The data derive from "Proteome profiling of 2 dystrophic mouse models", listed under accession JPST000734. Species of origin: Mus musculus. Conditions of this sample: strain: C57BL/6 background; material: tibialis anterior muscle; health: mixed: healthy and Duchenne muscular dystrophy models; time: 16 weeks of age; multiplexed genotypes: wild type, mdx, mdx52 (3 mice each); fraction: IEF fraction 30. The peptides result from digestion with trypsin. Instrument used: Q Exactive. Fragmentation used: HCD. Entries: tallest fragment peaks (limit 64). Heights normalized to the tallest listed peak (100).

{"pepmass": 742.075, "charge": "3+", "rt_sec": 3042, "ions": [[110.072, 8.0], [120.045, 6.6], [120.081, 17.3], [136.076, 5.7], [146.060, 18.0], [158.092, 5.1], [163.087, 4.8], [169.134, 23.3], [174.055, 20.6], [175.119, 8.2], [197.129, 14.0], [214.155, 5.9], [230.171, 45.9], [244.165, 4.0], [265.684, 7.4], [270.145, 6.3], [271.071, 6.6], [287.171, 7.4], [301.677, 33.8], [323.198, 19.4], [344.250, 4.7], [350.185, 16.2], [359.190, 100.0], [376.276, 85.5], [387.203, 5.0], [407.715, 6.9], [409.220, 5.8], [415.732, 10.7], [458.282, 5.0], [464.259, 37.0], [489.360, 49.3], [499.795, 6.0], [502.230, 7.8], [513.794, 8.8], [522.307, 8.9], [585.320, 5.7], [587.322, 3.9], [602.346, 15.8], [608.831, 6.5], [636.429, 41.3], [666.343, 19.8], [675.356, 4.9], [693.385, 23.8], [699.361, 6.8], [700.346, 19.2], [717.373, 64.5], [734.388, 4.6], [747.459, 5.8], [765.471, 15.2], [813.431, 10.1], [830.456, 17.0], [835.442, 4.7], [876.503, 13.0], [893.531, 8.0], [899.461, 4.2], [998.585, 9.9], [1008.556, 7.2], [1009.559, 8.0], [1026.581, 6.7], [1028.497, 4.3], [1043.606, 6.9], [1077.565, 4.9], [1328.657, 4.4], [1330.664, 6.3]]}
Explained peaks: y1 +K[+229.1629] at 376.276, y2 +L at 489.360, y3 +F at 636.429, y4 +E at 765.471, y5 +Q at 893.531, y6 +D at 1008.556, b2 2+ +[+229.1629]-RT at 244.165, b3 +D at 602.346, b3 2+ at 301.677, b4 +D at 717.373, b4 2+ at 359.190, b5 +I at 830.456, b5 2+ at 415.732, b6 2+ +P at 464.259, b7 +V at 1026.581, b7 2+ at 513.794, b8 2+ +W[+3.9949] at 608.831, b9 2+ +D at 666.343, y4-H2O at 747.459, y5-NH3 at 876.503, b3-NH3 at 585.320, b4-H2O at 699.361, b4-NH3 at 700.346, b4-H2O 2+ at 350.185, b5-NH3 at 813.431, b7-NH3 at 1009.559, a7 at 998.585, internal-PV-CO at 169.134, internal-PV at 197.129, internal-PVW[+3.9949] at 387.203, internal-PVW[+3.9949]D at 502.230, imm F at 120.081, intact tag at 230.171
Hits:
#1 [+229.1629]-RTDDIPVW[+3.9949]DQEFLK[+229.1629] [0.90]
PTMs: a TMT 6/10/11-plex tag on the N-terminus, oxidation to kynurenine on W8 and a TMT 6/10/11-plex tag on K14
Molecular formula: C95[13C]8H160N22[15N]2O30
Monoisotopic mass: 2223.1941 Da
Backbone bonds with an ion: 12 of 13
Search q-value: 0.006
From protein: S-phase kinase-associated protein 1 (Skp1, Q9WTX5)
Species: Mus musculus
Order not shown by the fragments: R1-T2